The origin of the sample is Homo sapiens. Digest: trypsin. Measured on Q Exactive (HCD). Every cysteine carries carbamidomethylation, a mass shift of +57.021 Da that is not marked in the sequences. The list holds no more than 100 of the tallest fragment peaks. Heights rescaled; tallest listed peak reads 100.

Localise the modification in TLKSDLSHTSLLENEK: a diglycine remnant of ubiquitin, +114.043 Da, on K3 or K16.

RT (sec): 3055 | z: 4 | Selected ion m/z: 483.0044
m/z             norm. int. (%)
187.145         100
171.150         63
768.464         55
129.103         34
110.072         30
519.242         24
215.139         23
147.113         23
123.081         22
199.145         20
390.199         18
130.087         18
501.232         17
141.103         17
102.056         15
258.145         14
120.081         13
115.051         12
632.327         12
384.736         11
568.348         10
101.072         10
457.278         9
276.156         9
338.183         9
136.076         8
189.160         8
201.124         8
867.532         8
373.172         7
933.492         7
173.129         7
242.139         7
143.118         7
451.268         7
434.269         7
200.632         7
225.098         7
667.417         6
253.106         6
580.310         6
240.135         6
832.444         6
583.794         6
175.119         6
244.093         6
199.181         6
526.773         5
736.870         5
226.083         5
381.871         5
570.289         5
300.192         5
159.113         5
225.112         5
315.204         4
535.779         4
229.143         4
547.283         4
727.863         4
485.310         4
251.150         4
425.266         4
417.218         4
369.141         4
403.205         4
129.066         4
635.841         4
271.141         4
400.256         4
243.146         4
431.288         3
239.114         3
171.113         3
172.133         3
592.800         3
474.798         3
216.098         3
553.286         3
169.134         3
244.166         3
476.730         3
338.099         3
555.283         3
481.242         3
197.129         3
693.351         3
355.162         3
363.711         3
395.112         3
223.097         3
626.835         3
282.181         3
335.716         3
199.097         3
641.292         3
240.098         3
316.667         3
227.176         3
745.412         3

K3 is the modified position, so the peptide reads TLK[GG]SDLSHTSLLENEK. Looking at y1 at 147.113, y4 at 519.242 and y5 at 632.327, the match is with K3, not with K16.

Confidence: 0.99
Peak identities: 102.056 (Imm-E), 110.072 (Imm-H), 129.103 (y1-H2O), 130.087 (y1-NH3), 147.113 (y1), 173.129 (internal LS-CO), 187.145 (a2), 197.129 (b2-H2O), 199.181 (internal LL-CO), 201.124 (internal LS), 215.139 (b2), 216.098 (internal EN-CO), 225.098 (internal SH), 226.083 (internal EN-H2O), 227.176 (internal LL), 229.143 (b3^2), 239.114 (internal HT), 244.093 (internal EN), 258.145 (y2-H2O), 276.156 (y2), 316.667 (y5^2), 338.183 (internal LSH), 373.172 (y3-NH3), 390.199 (y3), 457.278 (b3), 501.232 (y4-H2O), 519.242 (y4), 526.773 (y9-H2O^2), 535.779 (y9^2), 570.289 (y10-H2O^2), 583.794 (b10-H2O^2), 592.800 (b10^2), 626.835 (y11-H2O^2), 632.327 (y5), 635.841 (y11^2), 693.351 (y12^2), 727.863 (y13-H2O^2), 736.870 (y13^2), 745.412 (y6), 832.444 (y7), 933.492 (y8)